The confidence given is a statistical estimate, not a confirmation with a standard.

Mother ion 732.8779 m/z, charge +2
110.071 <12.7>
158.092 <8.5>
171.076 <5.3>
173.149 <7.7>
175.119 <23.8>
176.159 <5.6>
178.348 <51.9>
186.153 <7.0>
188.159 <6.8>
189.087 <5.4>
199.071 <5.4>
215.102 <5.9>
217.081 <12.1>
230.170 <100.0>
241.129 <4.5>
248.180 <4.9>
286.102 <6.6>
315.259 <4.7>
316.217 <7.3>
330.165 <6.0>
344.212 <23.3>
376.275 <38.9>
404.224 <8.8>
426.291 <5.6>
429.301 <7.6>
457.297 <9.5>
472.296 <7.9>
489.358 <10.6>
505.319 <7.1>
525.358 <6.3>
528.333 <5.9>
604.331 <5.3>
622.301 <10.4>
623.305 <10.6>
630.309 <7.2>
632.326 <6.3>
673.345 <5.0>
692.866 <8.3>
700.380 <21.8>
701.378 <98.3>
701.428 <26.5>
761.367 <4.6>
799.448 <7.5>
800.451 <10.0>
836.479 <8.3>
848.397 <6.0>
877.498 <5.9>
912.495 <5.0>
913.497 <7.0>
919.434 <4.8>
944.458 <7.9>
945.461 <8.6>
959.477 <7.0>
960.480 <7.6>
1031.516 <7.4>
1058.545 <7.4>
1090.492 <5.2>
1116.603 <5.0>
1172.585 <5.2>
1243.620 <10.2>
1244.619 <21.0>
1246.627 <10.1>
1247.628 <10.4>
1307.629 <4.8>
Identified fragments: 175.119 (y1), 344.212 (b1), 457.297 (b2), 528.333 (b3), 700.380 (b5), 799.448 (b6), 959.477 (b7), 158.092 (y1-NH3), 701.378 (y6-CH4SO), 944.458 (y9-CH4SO), 316.217 (a1), 429.301 (a2), 230.170 (intact tag), 945.461 (y9-CH4SO+i), 960.480 (b7+i)
First choice: (tmt)-NLAGDVC(cam)AIM(ox)R (prob. 99%)
Modified residues: a TMT 6/10/11-plex tag on the N-terminus, carbamidomethylation on C7 and oxidation on M10
Formula: C57[13C]4H106N17[15N]O19S2
Monoisotopic mass: 1463.7428 Da
Mass error: -1.0 ppm
Matched intensity: 43%
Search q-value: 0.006
Observed mass: 1463.741 Da
Residues the ladder does not order: G4-D5, A8-M10

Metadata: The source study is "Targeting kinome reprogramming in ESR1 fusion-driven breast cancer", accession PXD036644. Species listed for the study: Homo sapiens and Mus musculus. Sample details: material: patient-derived xenograft tumor; clinical group: ER-positive breast cancer; fraction: 04. Digestion of the proteins employed trypsin. Spectra from LTQ Orbitrap, fragmentation method HCD.